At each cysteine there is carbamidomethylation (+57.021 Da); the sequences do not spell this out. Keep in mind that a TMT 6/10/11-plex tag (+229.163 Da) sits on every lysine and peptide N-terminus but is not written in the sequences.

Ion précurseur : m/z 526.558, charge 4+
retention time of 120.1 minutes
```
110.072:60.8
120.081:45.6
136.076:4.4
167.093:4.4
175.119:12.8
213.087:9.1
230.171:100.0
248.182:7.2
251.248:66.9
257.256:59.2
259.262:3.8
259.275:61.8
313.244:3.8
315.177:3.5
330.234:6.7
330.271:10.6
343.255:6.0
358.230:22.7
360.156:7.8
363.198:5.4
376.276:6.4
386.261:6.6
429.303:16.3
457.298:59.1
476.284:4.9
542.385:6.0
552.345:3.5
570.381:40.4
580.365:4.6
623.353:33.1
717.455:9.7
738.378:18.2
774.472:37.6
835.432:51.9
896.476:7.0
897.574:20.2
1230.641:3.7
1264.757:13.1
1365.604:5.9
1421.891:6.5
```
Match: GAVLFGHKPDFITSR [99%]
Calculated mass: 2102.2042 Da; Share of listed intensity explained: 64%; Order not shown by the fragments: G1-A2, H7-K8, T13-S14
Peak assignments: 175.119 -> y1, 363.198 -> y3, 476.284 -> y4, 623.353 -> y5, 738.378 -> y6, 835.432 -> y7, 358.230 -> b2, 457.298 -> b3, 570.381 -> b4, 717.455 -> b5, 774.472 -> b6, 330.234 -> a2, 429.303 -> a3, 542.385 -> a4, 213.087 -> int. PD, 360.156 -> int. PDF, 552.345 -> int. GHK, 110.072 -> Imm-H, 120.081 -> Imm-F, 230.171 -> intact tag

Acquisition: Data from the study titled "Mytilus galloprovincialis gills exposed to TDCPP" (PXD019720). The sample was taken from Mytilus galloprovincialis. Conditions of this sample: run type: fraction series; material: gills; mixed conditions: control, solvent control (acetone) and TDCPP 10 µg/L at 7 and 28 days; extract: high pH reversed-phase peptide fraction; fraction: fraction 8. Cleaved with trypsin. Measurements were performed with LTQ Orbitrap Elite as the instrument.